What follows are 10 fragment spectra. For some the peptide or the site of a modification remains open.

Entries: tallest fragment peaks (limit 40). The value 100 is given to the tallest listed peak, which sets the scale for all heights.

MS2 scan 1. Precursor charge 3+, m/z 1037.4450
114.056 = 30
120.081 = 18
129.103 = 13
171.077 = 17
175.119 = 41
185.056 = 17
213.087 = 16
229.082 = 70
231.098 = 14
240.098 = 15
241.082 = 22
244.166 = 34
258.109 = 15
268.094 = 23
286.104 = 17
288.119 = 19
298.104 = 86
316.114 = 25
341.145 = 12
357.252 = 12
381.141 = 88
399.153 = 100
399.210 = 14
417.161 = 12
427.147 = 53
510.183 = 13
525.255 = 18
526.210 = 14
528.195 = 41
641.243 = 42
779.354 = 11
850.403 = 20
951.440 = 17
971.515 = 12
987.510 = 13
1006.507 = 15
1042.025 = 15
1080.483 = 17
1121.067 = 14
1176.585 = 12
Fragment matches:
399.153  b4-H2O
298.104  b3-H2O
229.082  b2
175.119  y1
528.195  b5-H2O
114.056  b1
316.114  b3
288.119  a3
525.255  y5-H3PO4
213.087  internal TE-H2O
240.098  internal EQ-H2O
258.109  internal EQ
399.210  y3
231.098  internal TE
417.161  b4
Possible sequences:
1. [Acetyl]-ADSTEQSAAAQLLQQHLET[Phospho]ASNAGS[Phospho]SHR: tentative
2. [Acetyl]-ADSTEQSAAAQLLQQHLETAS[Phospho]NAGS[Phospho]SHR: speculative
Localization is not certain.

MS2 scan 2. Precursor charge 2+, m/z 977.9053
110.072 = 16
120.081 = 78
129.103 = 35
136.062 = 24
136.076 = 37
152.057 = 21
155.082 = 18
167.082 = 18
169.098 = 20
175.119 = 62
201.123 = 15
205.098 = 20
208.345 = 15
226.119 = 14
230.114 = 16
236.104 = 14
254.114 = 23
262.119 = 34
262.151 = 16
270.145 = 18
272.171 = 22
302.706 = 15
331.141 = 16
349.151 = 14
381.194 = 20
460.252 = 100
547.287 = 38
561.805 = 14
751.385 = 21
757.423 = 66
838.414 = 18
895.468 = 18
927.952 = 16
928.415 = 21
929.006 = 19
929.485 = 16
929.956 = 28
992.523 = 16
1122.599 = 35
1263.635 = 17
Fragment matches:
460.252  y4
120.081  imm. F
757.423  y7
175.119  y1
547.287  y5
262.119  b3
205.098  b2
262.151  y2
Possible sequences:
1. FGGFS[Phospho]PSSPSS[Phospho]PLSPTSR: speculative
2. FGGFS[Phospho]PSS[Phospho]PSSPLSPTSR: speculative
3. FGGFSPSS[Phospho]PSS[Phospho]PLSPTSR: speculative
4. FGGFS[Phospho]PSSPS[Phospho]SPLSPTSR: speculative
Localization is not certain.

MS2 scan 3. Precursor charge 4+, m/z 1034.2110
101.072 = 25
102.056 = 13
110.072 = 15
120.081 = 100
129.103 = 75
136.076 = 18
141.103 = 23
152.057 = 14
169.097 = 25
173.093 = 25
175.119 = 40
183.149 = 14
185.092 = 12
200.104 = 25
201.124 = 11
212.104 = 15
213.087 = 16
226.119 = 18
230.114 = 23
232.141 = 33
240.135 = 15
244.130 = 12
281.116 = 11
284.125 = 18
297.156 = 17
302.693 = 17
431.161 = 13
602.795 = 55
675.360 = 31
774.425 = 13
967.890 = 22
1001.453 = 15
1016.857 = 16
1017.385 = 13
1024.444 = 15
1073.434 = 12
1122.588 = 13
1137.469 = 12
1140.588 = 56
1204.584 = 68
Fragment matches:
1204.584  y11
1140.588  y11-CH4SO
602.795  y11++
175.119  y1
232.141  y2
675.360  y6
101.072  imm. Q
230.114  internal AAS
967.890  b19-H3PO4++
284.125  internal PAD
1024.444  b20-H3PO4++
212.104  internal AAS-H2O
110.072  imm. H
774.425  y7
431.161  internal PADM[Oxidation]
102.056  imm. E
1073.434  b20++
Possible sequences:
1. SDS[Phospho]DAASRGPPTHDENGEEIQTQNISIPADM[Oxidation]VGC[Carbamidomethyl]IIGR: speculative
2. S[Phospho]DSDAASRGPPTHDENGEEIQTQNISIPADM[Oxidation]VGC[Carbamidomethyl]IIGR: speculative
3. SDSDAAS[Phospho]RGPPTHDENGEEIQTQNISIPADM[Oxidation]VGC[Carbamidomethyl]IIGR: speculative
4. SDSDAASRGPPT[Phospho]HDENGEEIQTQNISIPADM[Oxidation]VGC[Carbamidomethyl]IIGR: speculative
Localization is not certain.

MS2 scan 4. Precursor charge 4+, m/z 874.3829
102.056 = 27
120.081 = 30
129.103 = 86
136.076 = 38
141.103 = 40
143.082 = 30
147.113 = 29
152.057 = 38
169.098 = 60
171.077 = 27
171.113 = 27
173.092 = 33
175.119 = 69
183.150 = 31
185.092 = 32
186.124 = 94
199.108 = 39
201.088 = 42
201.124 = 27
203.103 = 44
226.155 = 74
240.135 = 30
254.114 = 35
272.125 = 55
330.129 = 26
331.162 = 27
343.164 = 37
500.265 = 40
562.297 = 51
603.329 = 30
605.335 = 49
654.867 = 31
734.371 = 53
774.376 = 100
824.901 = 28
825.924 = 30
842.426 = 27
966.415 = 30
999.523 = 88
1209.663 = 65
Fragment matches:
774.376  y7
999.523  y9
175.119  y1
1209.663  y11
272.125  b3-H2O
562.297  y5
605.335  y11++
500.265  y9++
343.164  b4-H2O
654.867  y12++
240.135  internal PAA
102.056  imm. E
171.077  b2-H2O
330.129  internal AEE
Possible sequences:
1. STTAAEET[Phospho]PAALSDDGEDDDDVPLPKPDAQSTR: speculative
2. STTAAEETPAALS[Phospho]DDGEDDDDVPLPKPDAQSTR: speculative
3. S[Phospho]TTAAEETPAALSDDGEDDDDVPLPKPDAQSTR: speculative
Localization is not certain.

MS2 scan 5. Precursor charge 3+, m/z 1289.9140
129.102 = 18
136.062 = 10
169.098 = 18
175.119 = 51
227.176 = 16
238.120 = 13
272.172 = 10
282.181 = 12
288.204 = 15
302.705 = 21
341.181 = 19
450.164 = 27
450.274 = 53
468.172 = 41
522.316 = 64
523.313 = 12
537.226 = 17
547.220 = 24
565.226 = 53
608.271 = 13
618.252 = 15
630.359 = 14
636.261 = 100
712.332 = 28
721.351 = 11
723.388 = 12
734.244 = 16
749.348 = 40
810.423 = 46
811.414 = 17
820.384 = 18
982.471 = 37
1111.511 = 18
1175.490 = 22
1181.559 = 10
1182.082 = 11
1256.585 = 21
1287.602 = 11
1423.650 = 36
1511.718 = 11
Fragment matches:
636.261  b7-H3PO4
522.316  y4
565.226  b6-H3PO4
175.119  y1
810.423  y7
468.172  b5-H3PO4
749.348  b8-H3PO4
982.471  y9
1423.650  y13
712.332  y13++
341.181  internal PDK
1111.511  y10
820.384  b9-H3PO4
169.098  internal PA
734.244  b7
288.204  y2
282.181  internal PAL
723.388  y6
1287.602  y25++
1181.559  y23++
Possible sequences:
1. [Gln->pyro-Glu]-QGTES[Phospho]PALATSSTPDKPASLAAGNEPSQEGDSSNPHIR: good
2. [Gln->pyro-Glu]-QGT[Phospho]ESPALATSSTPDKPASLAAGNEPSQEGDSSNPHIR: speculative
Localization is not certain.
Modifications: cyclisation to pyroglutamate on the N-terminus and phosphorylation on S5
Molecular formula: C156H248N47O66P
Share of listed intensity explained: 64%
Cleavages seen: 11 of 37
Species: Neurospora crassa

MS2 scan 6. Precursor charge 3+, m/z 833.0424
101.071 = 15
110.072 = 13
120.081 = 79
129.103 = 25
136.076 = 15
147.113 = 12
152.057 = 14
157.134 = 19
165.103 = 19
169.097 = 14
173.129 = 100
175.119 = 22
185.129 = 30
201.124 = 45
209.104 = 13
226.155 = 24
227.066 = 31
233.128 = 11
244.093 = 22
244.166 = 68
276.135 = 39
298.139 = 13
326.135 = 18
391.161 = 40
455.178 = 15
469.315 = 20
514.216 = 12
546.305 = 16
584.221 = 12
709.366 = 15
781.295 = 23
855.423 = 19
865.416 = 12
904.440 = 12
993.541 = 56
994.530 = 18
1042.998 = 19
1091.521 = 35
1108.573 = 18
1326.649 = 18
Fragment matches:
173.129  a2
201.124  b2
1091.521  b10
175.119  y1
1042.998  y21-H3PO4++
855.423  y18-H3PO4++
546.305  y6
709.366  y7
136.076  imm. Y
298.139  b3-NH3
Possible sequences:
1. TVNPYDGSRTPYGGAT[Phospho]AYGGIGSR: fair
2. TVNPYDGSRT[Phospho]PYGGATAYGGIGSR: speculative
3. TVNPYDGS[Phospho]RTPYGGATAYGGIGSR: speculative
Localization is not certain.
Species: Neurospora crassa

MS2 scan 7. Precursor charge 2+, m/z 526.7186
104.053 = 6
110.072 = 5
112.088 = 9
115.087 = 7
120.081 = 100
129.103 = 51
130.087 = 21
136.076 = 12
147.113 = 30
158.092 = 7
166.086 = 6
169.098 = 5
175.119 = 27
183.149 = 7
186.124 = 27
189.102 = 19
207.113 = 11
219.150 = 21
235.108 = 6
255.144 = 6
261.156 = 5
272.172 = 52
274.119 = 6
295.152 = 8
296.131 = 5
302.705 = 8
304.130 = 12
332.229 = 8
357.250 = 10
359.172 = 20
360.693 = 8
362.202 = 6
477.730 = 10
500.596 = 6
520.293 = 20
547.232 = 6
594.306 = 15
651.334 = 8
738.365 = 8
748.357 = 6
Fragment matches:
120.081  imm. F
129.103  y1-H2O
147.113  y1
130.087  y1-NH3
520.293  y5
304.130  b3-H3PO4
477.730  precursor-H3PO4++
651.334  y6
332.229  y3
738.365  y7
104.053  imm. M
Possible sequences:
1. S[Phospho]FSMGMGKK: good
2. SFS[Phospho]MGMGKK: speculative
Localization is not certain.
Modifications: phosphorylation on S1
Molecular formula: C41H70N11O15PS2
Share of listed intensity explained: 45%
Cleavages seen: 5 of 8
Species: Neurospora crassa

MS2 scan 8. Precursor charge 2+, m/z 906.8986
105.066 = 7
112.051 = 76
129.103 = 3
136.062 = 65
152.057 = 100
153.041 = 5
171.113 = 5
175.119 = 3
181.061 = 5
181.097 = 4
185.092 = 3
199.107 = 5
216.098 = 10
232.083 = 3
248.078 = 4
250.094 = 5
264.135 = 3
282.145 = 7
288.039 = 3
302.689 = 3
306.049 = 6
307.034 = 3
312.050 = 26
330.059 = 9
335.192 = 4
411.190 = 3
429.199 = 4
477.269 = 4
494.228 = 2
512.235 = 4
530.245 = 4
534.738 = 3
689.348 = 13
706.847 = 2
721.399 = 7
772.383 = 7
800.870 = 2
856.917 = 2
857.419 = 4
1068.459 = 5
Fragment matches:
689.348  y7
216.098  b2
772.383  y8-H3PO4
1068.459  y10
477.269  y5
335.192  y3
129.103  y1-H2O
534.738  y10++
Possible sequences:
1. SQPTTETPTT[Phospho]PDAATSK: good
Modifications: phosphorylation on T10
Molecular formula: C71H118N19O34P
Share of listed intensity explained: 11%
Cleavages seen: 5 of 16
Species: Neurospora crassa

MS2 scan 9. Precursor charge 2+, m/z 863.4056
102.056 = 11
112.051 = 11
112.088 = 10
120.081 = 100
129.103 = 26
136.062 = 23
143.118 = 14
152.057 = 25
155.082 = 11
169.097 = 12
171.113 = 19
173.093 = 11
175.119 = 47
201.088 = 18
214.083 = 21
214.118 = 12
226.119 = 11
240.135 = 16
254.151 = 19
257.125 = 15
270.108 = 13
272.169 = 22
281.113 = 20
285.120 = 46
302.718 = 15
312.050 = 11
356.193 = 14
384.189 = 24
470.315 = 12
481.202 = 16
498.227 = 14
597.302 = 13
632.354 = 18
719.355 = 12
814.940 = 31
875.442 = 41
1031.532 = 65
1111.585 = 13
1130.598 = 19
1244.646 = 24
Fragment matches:
1031.532  y10
175.119  y1
285.120  b4-H3PO4
875.442  y8
384.189  b5-H3PO4
1244.646  y12
214.083  b3-H3PO4
1130.598  y11
498.227  b6-H3PO4
597.302  b7-H3PO4
719.355  y6
214.118  internal GVG
102.056  imm. E
112.088  imm. R-NH3
Possible sequences:
1. SGS[Phospho]AVNVGVGVNAEVMR: fair
2. S[Phospho]GSAVNVGVGVNAEVMR: speculative
Localization is not certain.
Species: Neurospora crassa

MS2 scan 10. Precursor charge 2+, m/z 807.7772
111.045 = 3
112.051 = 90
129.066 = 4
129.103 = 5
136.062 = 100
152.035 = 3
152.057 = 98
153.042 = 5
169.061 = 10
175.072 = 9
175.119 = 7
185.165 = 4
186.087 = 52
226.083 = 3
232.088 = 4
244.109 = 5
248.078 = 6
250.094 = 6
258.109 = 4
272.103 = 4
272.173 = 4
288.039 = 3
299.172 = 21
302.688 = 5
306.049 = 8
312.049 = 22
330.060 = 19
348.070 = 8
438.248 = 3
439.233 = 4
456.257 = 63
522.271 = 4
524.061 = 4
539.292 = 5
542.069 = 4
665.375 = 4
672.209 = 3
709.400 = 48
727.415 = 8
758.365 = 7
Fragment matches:
186.087  b2
299.172  b3
169.061  b2-NH3
175.072  y2-H3PO4
Possible sequences:
1. GQIVT[Phospho]TESDDDTSS[Phospho]: speculative
2. GQIVTT[Phospho]ESDDDTSS[Phospho]: speculative
3. GQIVTTES[Phospho]DDDTSS[Phospho]: speculative
Localization is not certain.

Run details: Sample: Neurospora crassa. Enzyme used for proteolysis: trypsin. Run on Q Exactive.